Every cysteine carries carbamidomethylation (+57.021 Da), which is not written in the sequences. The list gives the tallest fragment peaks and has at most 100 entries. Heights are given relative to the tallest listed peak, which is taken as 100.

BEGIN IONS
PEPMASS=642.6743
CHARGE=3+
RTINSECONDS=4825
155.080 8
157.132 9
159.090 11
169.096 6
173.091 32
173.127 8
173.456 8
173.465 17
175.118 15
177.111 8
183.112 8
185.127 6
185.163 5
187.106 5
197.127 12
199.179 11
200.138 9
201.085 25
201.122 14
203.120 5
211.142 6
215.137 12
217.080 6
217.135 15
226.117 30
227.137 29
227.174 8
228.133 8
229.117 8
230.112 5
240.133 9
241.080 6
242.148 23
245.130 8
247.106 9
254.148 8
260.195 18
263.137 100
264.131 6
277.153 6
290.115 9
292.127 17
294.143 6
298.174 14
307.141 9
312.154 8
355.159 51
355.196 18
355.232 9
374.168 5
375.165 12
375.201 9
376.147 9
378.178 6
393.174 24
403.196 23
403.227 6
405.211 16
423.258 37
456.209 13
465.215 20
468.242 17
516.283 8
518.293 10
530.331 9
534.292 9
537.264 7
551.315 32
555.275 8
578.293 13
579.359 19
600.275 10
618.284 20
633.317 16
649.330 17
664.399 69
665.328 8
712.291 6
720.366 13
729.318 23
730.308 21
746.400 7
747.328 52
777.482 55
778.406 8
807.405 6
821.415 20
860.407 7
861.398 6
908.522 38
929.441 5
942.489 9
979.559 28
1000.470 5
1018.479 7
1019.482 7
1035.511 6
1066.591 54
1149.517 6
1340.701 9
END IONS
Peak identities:
- 260.20: y2
- 423.26: y3
- 551.32: y4
- 664.40: y5
- 777.48: y6
- 908.52: y7
- 979.56: y8
- 1066.59: y9
- 292.13: b2
- 393.17: b3
- 618.28: b5
- 747.33: b6
- 860.41: b7
- 1018.48: b9
- 1149.52: b10
- 534.29: y4-17
- 375.17: b3-18
- 376.15: b3-17
- 600.28: b5-18
- 729.32: b6-18
- 1000.47: b9-18
- 264.13: a2
- 290.12: int SAM
- 355.16: int PQE
- 355.23: int ILQ
- 403.20: int ISAM
- 405.21: int LQY
- 456.21: int TPQE
- 468.24: int PQEI
- 518.29: int ILQY
- 555.28: int PQEIS
- 1019.48: b9 M+1
Best candidate: QYTPQEISAMILQYLK, probability 99%
Modifications: none; Elemental formula: C88H140N20O26S; Precursor error: +2.2 ppm; Matched intensity: 46%; Bond coverage: 12 of 15

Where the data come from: Sample details: organism: mouse gut microbiome with Escherichia coli spike-in; material: feces peptides spiked with E. coli peptides; treatment: 13C-labeled E. coli peptide spike-in; dose: 50 atom% 13C. Protein cleavage by trypsin. Fragmentation by HCD; spectra measured on Orbitrap Fusion.